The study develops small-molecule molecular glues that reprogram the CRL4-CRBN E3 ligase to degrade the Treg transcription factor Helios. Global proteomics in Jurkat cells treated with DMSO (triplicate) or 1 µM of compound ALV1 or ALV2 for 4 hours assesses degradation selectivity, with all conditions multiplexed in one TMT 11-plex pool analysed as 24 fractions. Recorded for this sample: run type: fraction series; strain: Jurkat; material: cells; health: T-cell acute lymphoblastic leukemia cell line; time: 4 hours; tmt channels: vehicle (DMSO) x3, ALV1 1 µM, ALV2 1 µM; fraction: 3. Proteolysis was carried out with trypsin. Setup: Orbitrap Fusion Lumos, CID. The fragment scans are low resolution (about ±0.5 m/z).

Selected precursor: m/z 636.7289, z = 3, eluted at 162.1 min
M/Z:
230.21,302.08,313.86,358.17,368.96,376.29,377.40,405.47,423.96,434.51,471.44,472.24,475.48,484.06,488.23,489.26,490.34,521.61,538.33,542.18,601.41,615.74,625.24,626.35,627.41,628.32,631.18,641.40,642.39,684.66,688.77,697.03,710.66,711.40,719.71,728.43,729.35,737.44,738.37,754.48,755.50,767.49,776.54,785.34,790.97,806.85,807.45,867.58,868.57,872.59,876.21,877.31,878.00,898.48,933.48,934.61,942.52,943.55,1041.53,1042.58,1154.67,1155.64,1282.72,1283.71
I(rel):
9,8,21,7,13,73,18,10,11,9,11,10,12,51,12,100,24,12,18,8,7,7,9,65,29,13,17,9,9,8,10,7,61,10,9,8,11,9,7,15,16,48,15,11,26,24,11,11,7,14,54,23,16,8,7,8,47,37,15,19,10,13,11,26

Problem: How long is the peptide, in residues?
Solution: Residues: 13.

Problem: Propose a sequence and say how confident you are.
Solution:
1. [TMT6plex]-QLGLSVDVLQHLK[TMT6plex] [very strong, 99%]

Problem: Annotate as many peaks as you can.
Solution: {"313.86": "y3 2+", "358.17": "b1", "376.29": "y1", "377.40": "y1 13C", "434.51": "y5 2+", "484.06": "y6 2+", "489.26": "y2", "490.34": "y2 13C", "521.61": "b8 2+", "626.35": "y3", "627.41": "y3 13C", "641.40": "b4", "710.66": "b11 2+", "711.40": "b5-NH3", "719.71": "y11 2+", "728.43": "b5", "737.44": "y4-NH3", "754.48": "y4", "867.58": "y5", "868.57": "y5 13C", "942.52": "b7", "1041.53": "b8", "1154.67": "b9", "1282.72": "b10"}

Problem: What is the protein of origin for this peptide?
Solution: Protein YAE1 homolog (YAE1, Q9NRH1), residues 212 to 224.